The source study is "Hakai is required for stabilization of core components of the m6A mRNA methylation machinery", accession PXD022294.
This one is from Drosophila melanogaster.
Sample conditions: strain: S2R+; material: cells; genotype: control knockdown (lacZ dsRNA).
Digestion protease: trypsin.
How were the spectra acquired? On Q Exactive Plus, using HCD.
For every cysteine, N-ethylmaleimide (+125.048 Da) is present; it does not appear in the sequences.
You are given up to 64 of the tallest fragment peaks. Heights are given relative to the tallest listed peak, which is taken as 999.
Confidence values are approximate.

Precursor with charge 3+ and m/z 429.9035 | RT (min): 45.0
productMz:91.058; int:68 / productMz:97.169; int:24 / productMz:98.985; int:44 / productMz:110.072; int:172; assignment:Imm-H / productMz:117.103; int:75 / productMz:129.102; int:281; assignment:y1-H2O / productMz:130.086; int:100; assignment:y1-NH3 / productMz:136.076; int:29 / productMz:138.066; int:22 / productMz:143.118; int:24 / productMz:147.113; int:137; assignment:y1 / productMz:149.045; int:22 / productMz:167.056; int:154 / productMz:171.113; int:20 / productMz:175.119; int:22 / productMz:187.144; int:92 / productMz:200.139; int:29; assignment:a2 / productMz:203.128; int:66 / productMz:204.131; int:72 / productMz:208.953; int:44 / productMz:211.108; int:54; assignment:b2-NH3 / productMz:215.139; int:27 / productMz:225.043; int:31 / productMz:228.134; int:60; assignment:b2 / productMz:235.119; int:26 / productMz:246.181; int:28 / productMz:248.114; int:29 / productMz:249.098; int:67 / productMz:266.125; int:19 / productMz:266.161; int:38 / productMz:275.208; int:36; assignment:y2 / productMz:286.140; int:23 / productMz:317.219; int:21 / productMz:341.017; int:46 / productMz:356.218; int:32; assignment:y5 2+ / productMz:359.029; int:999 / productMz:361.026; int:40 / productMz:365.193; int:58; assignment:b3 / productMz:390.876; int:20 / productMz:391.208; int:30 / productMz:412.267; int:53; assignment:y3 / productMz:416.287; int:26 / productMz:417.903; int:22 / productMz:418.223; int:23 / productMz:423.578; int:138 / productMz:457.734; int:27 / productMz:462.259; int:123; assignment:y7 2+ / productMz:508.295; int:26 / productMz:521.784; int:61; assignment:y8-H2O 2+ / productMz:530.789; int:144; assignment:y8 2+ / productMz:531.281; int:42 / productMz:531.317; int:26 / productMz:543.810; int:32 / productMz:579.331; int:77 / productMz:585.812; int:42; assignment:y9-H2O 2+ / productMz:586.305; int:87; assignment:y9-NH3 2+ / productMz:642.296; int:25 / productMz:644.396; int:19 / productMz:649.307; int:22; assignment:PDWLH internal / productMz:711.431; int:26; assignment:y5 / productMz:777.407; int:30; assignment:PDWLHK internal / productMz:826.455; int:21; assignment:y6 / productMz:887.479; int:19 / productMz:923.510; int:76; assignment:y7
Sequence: VQHPDWLHKK
Posterior probability: 99%
Cleavages seen: 7 of 9
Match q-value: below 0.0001
Order not fixed by the main ion series: V1-Q2, W6-L7
Probably mixed in: KAAKDQIDVAVK/3 at m/z 429.25, with y2 246.181, y3 317.219, y4 416.287, y5 531.317, y6 644.396, y8 887.479